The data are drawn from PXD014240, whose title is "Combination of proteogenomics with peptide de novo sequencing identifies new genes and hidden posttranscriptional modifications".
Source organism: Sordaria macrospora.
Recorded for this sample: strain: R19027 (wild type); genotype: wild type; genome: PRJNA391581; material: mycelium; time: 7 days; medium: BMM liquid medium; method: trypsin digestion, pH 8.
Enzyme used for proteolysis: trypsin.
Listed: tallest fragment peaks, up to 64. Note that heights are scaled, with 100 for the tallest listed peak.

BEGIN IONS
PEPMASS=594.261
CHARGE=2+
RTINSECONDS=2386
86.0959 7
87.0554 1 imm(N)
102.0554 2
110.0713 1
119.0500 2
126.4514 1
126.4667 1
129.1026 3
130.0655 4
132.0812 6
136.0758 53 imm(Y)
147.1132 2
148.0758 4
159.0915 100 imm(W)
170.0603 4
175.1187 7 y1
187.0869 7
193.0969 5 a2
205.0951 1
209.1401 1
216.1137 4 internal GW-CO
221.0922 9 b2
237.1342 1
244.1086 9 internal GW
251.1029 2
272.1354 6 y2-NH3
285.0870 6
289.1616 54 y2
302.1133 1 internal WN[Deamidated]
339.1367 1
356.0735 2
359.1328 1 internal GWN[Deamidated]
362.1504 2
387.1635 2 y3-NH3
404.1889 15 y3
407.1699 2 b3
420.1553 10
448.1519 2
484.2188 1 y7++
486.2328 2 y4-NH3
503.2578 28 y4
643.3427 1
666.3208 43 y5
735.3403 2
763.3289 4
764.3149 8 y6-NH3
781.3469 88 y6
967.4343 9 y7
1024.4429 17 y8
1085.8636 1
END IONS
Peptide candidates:
#1 YGWN[Deamidated]YVDNR (99%)
PTMs: deamidation on N4 | Matched intensity: 85% | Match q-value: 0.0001 | Organism: Sordaria macrospora